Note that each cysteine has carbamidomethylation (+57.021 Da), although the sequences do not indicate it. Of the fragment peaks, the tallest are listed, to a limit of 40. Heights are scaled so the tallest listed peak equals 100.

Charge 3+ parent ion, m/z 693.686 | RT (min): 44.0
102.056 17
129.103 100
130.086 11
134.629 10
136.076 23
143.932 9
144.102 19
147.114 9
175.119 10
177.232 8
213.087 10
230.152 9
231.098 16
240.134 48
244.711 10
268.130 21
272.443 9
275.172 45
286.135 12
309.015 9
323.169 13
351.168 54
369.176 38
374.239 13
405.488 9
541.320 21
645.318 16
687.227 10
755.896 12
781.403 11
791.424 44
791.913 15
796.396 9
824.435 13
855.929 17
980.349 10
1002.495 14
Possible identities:
1) [Gln->pyro-Glu]-QGVTEAAEKTKEGVMYVGAK, 0.90
Molecular formula: C90H147N23O31S
Theoretical neutral mass: 2078.0354 Da
Share of listed intensity explained: 69%
Species: Homo sapiens
Order not fixed by the main ion series: Q1-V3, A7-E12, G13-Y16, G18-A19
Peak annotations:
102.056,imm. E
129.103,y1-H2O
130.086,y1-NH3
136.076,imm. Y
147.114,y1
213.087,int(TE-H2O)
230.152,int(KT)
231.098,int(TE)
240.134,a3
268.130,b3
275.172,y3
351.168,b4-H2O
369.176,b4
374.239,y4
755.896,y14++
791.424,y15++
824.435,y8
855.929,y16++

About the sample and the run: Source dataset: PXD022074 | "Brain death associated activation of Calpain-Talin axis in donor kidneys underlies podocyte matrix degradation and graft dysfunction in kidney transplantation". The origin of the sample is Homo sapiens. Conditions of this sample: run type: fraction series; material: kidney cortex biopsy, pooled; fraction: gel slice 22. Enzyme used for proteolysis: trypsin. Recorded on Q Exactive HF.